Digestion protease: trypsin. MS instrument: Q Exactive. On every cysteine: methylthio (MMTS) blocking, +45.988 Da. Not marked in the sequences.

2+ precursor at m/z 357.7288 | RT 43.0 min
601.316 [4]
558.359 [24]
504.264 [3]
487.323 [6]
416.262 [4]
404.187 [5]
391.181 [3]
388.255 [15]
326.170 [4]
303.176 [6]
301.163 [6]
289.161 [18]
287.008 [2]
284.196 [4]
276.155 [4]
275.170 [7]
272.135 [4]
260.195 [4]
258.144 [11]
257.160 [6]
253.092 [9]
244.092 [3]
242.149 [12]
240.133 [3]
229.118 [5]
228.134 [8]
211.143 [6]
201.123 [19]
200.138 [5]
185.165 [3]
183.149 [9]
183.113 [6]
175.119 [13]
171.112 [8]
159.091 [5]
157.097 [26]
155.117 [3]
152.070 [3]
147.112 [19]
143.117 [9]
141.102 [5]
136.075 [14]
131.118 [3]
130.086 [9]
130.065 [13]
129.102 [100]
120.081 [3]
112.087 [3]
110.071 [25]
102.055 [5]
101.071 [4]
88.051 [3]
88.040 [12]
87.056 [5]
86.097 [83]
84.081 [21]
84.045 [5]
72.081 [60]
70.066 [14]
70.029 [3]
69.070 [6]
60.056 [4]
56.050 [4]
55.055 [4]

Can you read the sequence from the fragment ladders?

From precursor m/z 357.7288 and charge 2+, the neutral mass comes to 713.443 Da.

For the y series, read from the C-terminus and start from water plus a proton (19.018):
y1 147.112: +128.094 = K
y2 275.170: +128.058 = Q
y3 388.255: +113.085 = L/I
y4 487.323: +99.068 = V
y5 558.359: +71.036 = A
From the final y ion to the whole peptide (MH+): 156.09 = a gap, perhaps R, or G + V

b series | from N-terminus | start H+ (1.007):
b? 157.097: +156.090 = a gap, perhaps R, or G + V
b? 228.134: +71.037 = A

What the steps support is (156.090 Da)AVLQK; they leave the rest open. Mass does not tell L from I, so L stands for either.

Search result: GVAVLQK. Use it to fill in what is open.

156.090 Da is GV, whose residues add up to 156.090.
Whole peptide: calculated 713.444 Da, measured 713.443.

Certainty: almost certain, 98%
Matched peaks: 72.081 = imm. V | 84.045 = imm. Q-NH3 | 84.081 = imm. K-NH3 | 86.097 = imm. L/I | 101.071 = imm. Q | 129.102 = a_2 | 130.086 = y_1-NH3 | 143.117 = int. VA-CO | 147.112 = y_1 | 157.097 = b_2 | 171.112 = int. VA | 200.138 = a_3 | 228.134 = b_3 | 242.149 = int. LQ | 257.160 = y_2-H2O | 258.144 = y_2-NH3 | 275.170 = y_2 | 284.196 = int. AVL | 388.255 = y_3 | 487.323 = y_4 | 558.359 = y_5